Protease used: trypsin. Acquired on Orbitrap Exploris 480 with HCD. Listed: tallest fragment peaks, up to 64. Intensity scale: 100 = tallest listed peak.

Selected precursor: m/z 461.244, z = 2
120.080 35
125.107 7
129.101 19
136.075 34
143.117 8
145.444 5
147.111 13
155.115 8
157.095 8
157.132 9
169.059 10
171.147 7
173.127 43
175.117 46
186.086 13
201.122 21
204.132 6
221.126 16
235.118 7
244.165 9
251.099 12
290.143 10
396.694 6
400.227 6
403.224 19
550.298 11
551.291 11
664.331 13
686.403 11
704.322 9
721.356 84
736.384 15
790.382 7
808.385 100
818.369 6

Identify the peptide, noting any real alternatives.
LSGNFLDR
Confidence: 0.99

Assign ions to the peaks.
120.080 [immonium F], 173.127 [a2], 175.117 [y1], 201.122 [b2], 290.143 [y2], 403.224 [y3], 550.298 [y4], 664.331 [y5], 704.322 [y6-NH3], 721.356 [y6], 790.382 [y7-H2O], 808.385 [y7]

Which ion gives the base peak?
For m/z 808.385, the assignment is y7: the last 7 residues (SGNFLDR), charge 1+.

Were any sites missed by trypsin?
Missed cleavages: none.

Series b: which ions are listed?
b2.

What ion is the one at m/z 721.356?
The signal at m/z 721.356 is annotated y6: the last 6 residues (GNFLDR), charge 1+.